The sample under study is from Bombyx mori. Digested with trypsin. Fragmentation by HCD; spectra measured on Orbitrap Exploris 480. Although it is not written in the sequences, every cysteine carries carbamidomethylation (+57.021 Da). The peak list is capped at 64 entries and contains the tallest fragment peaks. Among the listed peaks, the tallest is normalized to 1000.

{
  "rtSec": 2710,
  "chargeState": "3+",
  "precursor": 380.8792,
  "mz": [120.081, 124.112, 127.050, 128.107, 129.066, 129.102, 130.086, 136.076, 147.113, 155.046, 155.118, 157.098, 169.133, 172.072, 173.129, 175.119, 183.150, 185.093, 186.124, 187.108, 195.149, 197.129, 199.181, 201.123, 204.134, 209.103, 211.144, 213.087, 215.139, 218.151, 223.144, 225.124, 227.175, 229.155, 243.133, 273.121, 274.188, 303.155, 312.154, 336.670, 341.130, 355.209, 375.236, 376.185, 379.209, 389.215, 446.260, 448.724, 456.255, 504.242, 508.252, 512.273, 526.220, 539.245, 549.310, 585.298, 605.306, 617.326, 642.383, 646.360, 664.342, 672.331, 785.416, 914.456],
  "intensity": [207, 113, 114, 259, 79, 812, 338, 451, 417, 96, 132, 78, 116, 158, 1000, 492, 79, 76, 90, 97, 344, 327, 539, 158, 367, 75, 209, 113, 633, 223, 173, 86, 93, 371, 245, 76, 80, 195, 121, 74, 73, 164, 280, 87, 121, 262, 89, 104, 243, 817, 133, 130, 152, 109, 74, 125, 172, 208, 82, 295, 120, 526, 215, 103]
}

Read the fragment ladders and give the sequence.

At charge 3+, a precursor m/z of 380.8792 gives a neutral mass of 1139.616 Da.

y ions in order from the C-terminus, measured from water plus a proton (19.018):
y1 147.113: +128.095 = K
y2 218.151: +71.038 = A
y3 355.209: +137.058 = H
y4 456.255: +101.046 = T
y5 585.298: +129.043 = E
y6 672.331: +87.033 = S
y7 785.416: +113.085 = L/I
y8 914.456: +129.040 = E
MH+ - last y ion: 226.17 = tentatively L/I + L/I

What the steps support is <gap 226.17>ELSETHAK; they leave the rest open. L is written for L/I.

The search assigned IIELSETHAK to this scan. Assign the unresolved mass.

226.17 = II (calculated 226.168)
The peptide's calculated mass is 1139.619 Da.

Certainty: 99%
Fragment annotation: 129.102 (y1-H2O), 199.181 (a2), 672.331 (y6), 147.113 (y1), 130.086 (y1-NH3), 456.255 (y4), 218.151 (y2), 785.416 (y7), 355.209 (y3), 201.123 (y2-NH3), 585.298 (y5), 448.724 (y8-H2O++), 914.456 (y8), 227.175 (b2), 336.670 (y6++)